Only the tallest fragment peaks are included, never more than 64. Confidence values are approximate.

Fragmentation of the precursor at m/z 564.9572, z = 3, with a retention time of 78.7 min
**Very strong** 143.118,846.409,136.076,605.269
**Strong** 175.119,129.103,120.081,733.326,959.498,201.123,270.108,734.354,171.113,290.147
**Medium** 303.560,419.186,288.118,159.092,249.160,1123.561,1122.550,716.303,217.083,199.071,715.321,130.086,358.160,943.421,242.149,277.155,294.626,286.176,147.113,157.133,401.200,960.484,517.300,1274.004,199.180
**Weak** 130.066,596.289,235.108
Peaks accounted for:
175.119,y1+
290.147,y2+
419.186,y3+
605.269,y4+
733.326,y5+
846.409,y6+
959.498,y7+
1122.550,y8+
171.113,b2+
294.626,y4-NH3++
715.321,y5-H2O+
716.303,y5-NH3+
358.160,y5-H2O++
143.118,a2+
199.071,int. DT-H2O
217.083,int. DT
242.149,int. LQ
249.160,int. LY-CO
270.108,int. DTA-H2O
277.155,int. LY
286.176,int. TAL
288.118,int. DTA
401.200,int. DTAL
136.076,immonium Y
159.092,immonium W
1123.561,y8+ iso1
Best match: AVDTALYILQWEDR
Conf.: 0.99
Other contenders: none
Modified residues: none; Molecular formula: C77H117N19O24; Calculated monoisotopic mass: 1691.8519 Da; Precursor error: -1.2 ppm; Intensity explained: 73%; Bonds covered: 9 of 13; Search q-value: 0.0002; Organism: Bos taurus; Neutral mass: 1691.850 Da; Residues whose order the peaks leave open: A1-V2, D3-L6

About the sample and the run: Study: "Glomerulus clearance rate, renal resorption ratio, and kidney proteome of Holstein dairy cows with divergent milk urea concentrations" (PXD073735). The specimen is from Bos taurus. Experimental condition: strain: German Holstein; material: kidney cortex and medulla; medium: total mixed ration, 15% crude protein. Cleavage enzyme: trypsin. MS instrument: Q Exactive HF.